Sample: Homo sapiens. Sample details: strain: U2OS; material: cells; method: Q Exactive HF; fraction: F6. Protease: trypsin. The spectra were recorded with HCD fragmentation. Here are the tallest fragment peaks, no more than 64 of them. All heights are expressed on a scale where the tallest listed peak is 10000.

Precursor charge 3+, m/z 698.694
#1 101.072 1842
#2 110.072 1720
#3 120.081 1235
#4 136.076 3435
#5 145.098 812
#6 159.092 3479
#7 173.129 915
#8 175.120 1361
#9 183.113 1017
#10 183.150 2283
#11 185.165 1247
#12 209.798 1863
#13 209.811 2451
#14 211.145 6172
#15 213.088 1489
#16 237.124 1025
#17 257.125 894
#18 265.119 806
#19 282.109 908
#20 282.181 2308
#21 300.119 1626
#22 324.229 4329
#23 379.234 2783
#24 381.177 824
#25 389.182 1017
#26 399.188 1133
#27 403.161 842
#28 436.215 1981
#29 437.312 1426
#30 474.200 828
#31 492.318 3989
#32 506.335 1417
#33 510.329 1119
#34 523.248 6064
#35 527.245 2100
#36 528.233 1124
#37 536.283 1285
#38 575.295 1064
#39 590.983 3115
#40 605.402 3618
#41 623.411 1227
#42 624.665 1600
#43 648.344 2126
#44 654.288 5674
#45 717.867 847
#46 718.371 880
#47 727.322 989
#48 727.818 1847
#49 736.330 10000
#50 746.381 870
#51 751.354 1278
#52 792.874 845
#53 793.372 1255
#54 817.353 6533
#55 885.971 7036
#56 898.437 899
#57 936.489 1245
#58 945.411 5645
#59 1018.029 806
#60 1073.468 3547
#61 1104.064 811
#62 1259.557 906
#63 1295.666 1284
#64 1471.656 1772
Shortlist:
#1 ISVPLIPDSVQQYMSSSSR | near certain, 99%
Mods: none; Calculated mass: 2093.0463 Da; Backbone bonds with an ion: 9 of 18; From protein: 5' exonuclease Apollo (DCLRE1B, Q9H816); Residues: 314-332; Protein's organism: Homo sapiens; Order not fixed by the main ion series: I1-L5, P7-V10
Assigned peaks:
| m/z | ion |
|---|---|
| 101.072 | immonium Q |
| 136.076 | immonium Y |
| 173.129 | a2 |
| 175.120 | y1 |
| 183.113 | b2-H2O |
| 183.150 | PL-CO internal |
| 211.145 | PL internal |
| 213.088 | PD internal |
| 257.125 | QQ internal |
| 282.109 | PDS-H2O internal |
| 282.181 | b3-H2O |
| 300.119 | PDS internal |
| 324.229 | PLI internal |
| 379.234 | b4-H2O |
| 399.188 | PDSV internal |
| 436.215 | y4 |
| 492.318 | b5-H2O |
| 510.329 | b5 |
| 523.248 | y5 |
| 527.245 | PDSVQ internal |
| 528.233 | y9-H2O²⁺ |
| 605.402 | b6-H2O |
| 623.411 | b6 |
| 654.288 | y6 |
| 727.322 | y13-H2O²⁺ |
| 727.818 | y13-NH3²⁺ |
| 736.330 | y13²⁺ |
| 792.874 | y14²⁺ |
| 793.372 | y14²⁺ isotope |
| 817.353 | y7 |
| 945.411 | y8 |
| 1073.468 | y9 |
| 1471.656 | y13 |